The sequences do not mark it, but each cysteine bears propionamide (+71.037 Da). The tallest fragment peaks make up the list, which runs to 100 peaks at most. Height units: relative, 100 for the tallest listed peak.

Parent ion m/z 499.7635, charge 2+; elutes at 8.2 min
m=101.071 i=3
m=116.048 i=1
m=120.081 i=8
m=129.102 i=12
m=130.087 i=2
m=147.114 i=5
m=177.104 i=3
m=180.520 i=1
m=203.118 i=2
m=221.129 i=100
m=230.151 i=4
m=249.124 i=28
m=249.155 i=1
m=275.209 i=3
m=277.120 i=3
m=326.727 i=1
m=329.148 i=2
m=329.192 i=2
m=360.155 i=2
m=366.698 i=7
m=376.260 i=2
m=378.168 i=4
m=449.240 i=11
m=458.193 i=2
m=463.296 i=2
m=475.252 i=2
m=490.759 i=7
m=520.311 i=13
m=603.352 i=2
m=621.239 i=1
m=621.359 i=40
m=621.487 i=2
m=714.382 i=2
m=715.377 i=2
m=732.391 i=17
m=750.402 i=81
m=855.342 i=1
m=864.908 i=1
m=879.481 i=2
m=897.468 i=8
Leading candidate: TFETGSTKK [0.99]
Modifications: none; Calculated mass: 997.5080 Da; Precursor mass error: +4.4 ppm; Explained intensity: 92%; Bonds covered: 8 of 8; Specificity: one end was not made by the enzyme; Order not shown by the fragments: none
Peak annotations:
120.081: immonium F
129.102: y(1)-18
130.087: y(1)-17
147.114: y(1)
221.129: a(2)
230.151: int(TK)
249.124: b(2)
275.209: y(2)
277.120: int(FE)
360.155: b(3)-18
366.698: y(7)-18^2+
376.260: y(3)
378.168: b(3)
449.240: y(8)^2+
463.296: y(4)
490.759: precursor-18^2+
520.311: y(5)
603.352: y(6)-18
621.359: y(6)
732.391: y(7)-18
750.402: y(7)
897.468: y(8)

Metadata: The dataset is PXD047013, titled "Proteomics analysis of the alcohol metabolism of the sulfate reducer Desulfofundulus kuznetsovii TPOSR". The material is from Desulfofundulus sp. TPOSR. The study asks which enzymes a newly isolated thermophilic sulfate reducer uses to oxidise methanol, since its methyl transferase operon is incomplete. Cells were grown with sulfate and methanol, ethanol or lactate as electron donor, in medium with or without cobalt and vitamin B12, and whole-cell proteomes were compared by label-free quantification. The sample: strain: TPOSR (DSM 110707); genome: GCF_011393055.1; material: cells; treatment: lactate (20 mM) as electron donor; time: mid-exponential phase. The proteins had been digested by trypsin. The instrument in this experiment was Orbitrap Exploris 480; ions were fragmented by HCD.